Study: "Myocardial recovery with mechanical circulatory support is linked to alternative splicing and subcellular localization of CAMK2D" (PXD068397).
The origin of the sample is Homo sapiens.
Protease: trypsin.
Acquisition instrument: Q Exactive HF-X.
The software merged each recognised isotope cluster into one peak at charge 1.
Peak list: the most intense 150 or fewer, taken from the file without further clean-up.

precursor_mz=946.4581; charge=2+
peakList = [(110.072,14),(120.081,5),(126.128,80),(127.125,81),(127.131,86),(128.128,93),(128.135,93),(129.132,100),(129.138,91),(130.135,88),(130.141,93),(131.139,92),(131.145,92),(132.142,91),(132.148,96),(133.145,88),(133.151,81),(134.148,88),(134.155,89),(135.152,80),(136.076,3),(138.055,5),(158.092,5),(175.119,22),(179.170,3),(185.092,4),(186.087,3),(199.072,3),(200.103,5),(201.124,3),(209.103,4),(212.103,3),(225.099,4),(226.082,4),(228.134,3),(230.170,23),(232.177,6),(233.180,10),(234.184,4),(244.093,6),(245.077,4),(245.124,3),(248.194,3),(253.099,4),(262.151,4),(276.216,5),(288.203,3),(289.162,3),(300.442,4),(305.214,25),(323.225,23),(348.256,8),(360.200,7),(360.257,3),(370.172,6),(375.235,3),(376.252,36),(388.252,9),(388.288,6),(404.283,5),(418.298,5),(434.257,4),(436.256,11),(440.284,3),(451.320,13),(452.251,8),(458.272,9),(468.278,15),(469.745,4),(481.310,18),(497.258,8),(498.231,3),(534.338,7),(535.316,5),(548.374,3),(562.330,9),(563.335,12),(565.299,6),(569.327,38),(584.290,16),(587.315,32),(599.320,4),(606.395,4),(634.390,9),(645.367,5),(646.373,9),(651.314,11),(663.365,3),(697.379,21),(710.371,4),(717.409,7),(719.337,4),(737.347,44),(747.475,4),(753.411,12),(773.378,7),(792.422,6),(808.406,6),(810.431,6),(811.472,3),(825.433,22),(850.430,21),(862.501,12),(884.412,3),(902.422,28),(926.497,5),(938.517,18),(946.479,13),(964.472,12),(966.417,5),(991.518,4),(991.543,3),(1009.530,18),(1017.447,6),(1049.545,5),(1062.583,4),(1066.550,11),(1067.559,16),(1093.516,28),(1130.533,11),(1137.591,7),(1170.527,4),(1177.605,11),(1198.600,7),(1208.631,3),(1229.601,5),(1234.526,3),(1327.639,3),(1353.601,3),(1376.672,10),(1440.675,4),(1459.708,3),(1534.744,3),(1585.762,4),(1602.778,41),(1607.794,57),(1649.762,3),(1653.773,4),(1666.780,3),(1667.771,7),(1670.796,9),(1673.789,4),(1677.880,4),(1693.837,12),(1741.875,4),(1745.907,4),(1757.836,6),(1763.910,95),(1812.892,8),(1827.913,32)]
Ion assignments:
m/z 175.12: y(1)
m/z 262.15: y(2)
m/z 375.24: y(3)
m/z 651.31: y(5)
m/z 966.42: y(8)
m/z 1440.68: y(12)
m/z 452.25: b(1)
m/z 599.32: b(2)
m/z 811.47: b(4)
m/z 926.50: b(5)
m/z 158.09: y(1)-NH3
m/z 245.12: y(2)-NH3
m/z 458.27: y(4)-CH4SO
m/z 587.32: y(5)-CH4SO
m/z 773.38: y(7)-CH4SO
m/z 902.42: y(8)-CH4SO
m/z 1017.45: y(9)-CH4SO
m/z 1130.53: y(10)-CH4SO
m/z 1229.60: y(11)-CH4SO
m/z 1376.67: y(12)-CH4SO
m/z 634.39: b(3)-CH4SO
m/z 747.48: b(4)-CH4SO
m/z 862.50: b(5)-CH4SO
m/z 991.54: b(6)-CH4SO
m/z 1062.58: b(7)-CH4SO
m/z 1177.61: b(8)-CH4SO
m/z 120.08: imm F
m/z 305.21: intact tag
m/z 126.13: tag reporter
m/z 127.13: tag reporter
m/z 127.13: tag reporter
m/z 128.13: tag reporter
m/z 128.14: tag reporter
m/z 129.13: tag reporter
m/z 129.14: tag reporter
m/z 130.14: tag reporter
m/z 130.14: tag reporter
m/z 131.14: tag reporter
m/z 131.15: tag reporter
m/z 132.14: tag reporter
m/z 132.15: tag reporter
m/z 133.15: tag reporter
m/z 133.15: tag reporter
m/z 134.15: tag reporter
m/z 134.16: tag reporter
m/z 135.15: tag reporter
Peptide: [TMTpro]-M[Oxidation]FVLDEADEM[Oxidation]LSR - 90%
Modifications: a TMTpro tag on the N-terminus, oxidation on M1 and oxidation on M10
Formula: C74[13C]7H131N17[15N]2O28S2
Calculated monoisotopic mass: 1890.9028 Da
Bond coverage: 8 of 12
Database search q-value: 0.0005
Neutral mass: 1890.902 Da
Order not shown by the fragments: V3-L4, E6-D8, E9-M10